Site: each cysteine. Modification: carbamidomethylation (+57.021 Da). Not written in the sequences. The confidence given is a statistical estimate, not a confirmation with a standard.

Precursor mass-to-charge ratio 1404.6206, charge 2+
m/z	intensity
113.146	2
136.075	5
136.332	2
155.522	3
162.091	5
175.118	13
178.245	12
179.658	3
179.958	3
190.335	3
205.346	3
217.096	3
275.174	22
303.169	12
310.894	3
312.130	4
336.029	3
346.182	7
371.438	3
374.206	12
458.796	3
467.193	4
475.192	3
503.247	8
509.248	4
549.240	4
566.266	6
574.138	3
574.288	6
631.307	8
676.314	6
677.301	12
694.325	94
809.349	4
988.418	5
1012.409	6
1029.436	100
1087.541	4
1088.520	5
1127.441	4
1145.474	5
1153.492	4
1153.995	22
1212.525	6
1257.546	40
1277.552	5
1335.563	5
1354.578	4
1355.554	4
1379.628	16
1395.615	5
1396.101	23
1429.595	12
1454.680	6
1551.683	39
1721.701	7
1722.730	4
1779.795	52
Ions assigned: y(1) (175.118) | y(3) (346.182) | y(4) (509.248) | y(5) (566.266) | y(6) (694.325) | y(7) (809.349) | y(9) (1029.436) | y(11) (1257.546) | y(13) (1429.595) | y(15) (1721.701) | y(20)++ (1153.492) | b(2) (303.169) | b(3) (374.206) | b(4) (503.247) | b(5) (574.288) | b(6) (631.307) | b(11) (1379.628) | b(13) (1551.683) | b(15) (1779.795) | y(5)-NH3 (549.240) | y(6)-NH3 (677.301) | y(9)-NH3 (1012.409) | y(10)-NH3 (1127.441) | y(12)-NH3 (1355.554) | a(2) (275.174) | parent-H2O++ (1395.615) | parent-NH3++ (1396.101) | imm(Y) (136.075)
Putative IDs: {"[+26.0157]-IYAEAGWNRYEGDLDGYDQGYGNR": 0.90}
Theoretical neutral mass: 2807.2212 Da
Explained intensity: 79%
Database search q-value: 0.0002
Order not fixed by the main ion series: I1-Y2, W7-R9, Y10-E11, G12-D13, L14-D15, G16-Y17, G22-N23

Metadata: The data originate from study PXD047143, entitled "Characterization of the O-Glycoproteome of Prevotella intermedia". The sample was sourced from Prevotella intermedia ATCC 25611 = DSM 20706. Sample details: strain: ATCC 25611. The proteins were cleaved with trypsin. What were the spectra measured on? Orbitrap Fusion Lumos.